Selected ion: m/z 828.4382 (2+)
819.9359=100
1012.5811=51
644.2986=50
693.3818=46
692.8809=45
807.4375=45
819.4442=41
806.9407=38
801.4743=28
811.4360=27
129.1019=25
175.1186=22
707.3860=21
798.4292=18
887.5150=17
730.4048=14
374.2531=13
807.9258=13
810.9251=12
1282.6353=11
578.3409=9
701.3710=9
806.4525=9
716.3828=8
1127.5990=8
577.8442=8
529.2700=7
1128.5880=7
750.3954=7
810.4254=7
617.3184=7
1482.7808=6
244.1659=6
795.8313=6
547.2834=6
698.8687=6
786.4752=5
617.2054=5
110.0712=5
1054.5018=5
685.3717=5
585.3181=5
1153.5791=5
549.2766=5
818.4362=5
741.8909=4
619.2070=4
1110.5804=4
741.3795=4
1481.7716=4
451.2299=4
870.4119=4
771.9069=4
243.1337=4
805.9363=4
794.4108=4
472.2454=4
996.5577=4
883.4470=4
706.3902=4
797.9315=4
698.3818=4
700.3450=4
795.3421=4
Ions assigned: 175.1186: y1 | 374.2531: y3 | 529.2700: b5 | 644.2986: b6 | 692.8809: y12^2 | 693.3818: y12^2 isotope | 741.3795: b14^2 | 786.4752: y7 | 819.4442: precursor-H2O^2 | 819.9359: precursor-NH3^2 | 870.4119: b8 | 1012.5811: y9 | 1054.5018: b10 | 1110.5804: y10-NH3 | 1127.5990: y10 | 1153.5791: b11 | 1282.6353: b12 | 1481.7716: b14 | 1482.7808: b14 isotope
Potential peptides: {"AAETRDPEALVEKAR": "99%"}
Chemical formula: C69H118N22O25 | Monoisotopic mass: 1654.8638 Da | Intensity explained: 49% | Organism: Akkermansia muciniphila | Precursor neutral mass: 1654.862 Da

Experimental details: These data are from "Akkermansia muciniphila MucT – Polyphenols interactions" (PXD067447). The biological source of the sample is Akkermansia muciniphila ATCC BAA-835. Experimental condition: strain: MucT (ATCC BAA-835); material: cells; medium: basal medium; treatment: vehicle control; time: 21 h. Enzyme: trypsin. Run on Orbitrap Exploris 480, fragmented with HCD.